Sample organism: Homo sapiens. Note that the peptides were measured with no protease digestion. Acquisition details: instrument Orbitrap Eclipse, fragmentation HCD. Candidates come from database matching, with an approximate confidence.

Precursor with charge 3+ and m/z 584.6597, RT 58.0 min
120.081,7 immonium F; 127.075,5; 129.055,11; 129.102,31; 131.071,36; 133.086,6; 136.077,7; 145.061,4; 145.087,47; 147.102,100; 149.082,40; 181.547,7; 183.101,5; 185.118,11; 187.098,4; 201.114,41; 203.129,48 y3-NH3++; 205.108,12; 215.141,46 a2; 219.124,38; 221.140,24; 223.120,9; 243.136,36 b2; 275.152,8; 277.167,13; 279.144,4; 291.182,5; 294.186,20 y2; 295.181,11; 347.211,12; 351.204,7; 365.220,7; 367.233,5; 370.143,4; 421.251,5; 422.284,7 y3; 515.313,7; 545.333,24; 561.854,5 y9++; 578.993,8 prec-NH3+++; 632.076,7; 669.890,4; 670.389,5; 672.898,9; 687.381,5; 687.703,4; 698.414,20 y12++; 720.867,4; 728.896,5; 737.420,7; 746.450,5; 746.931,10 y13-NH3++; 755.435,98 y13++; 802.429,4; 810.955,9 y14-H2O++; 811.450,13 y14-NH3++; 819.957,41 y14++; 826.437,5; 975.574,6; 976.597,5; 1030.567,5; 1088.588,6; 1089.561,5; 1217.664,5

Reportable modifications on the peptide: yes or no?
No, none.

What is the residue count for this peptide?
It contains 15 residues.

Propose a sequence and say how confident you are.
IENGSEFAQKLLKKF [very high]

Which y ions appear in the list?
y2, y3, y9, y12, y13 and y14.

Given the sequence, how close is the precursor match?
The expected m/z is 584.6612, making the error -2.6 ppm.

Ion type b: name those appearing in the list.
b2.

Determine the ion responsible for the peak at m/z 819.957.
The peak at m/z 819.957 belongs to y14++, i.e. the last 14 residues (ENGSEFAQKLLKKF), charge 2+.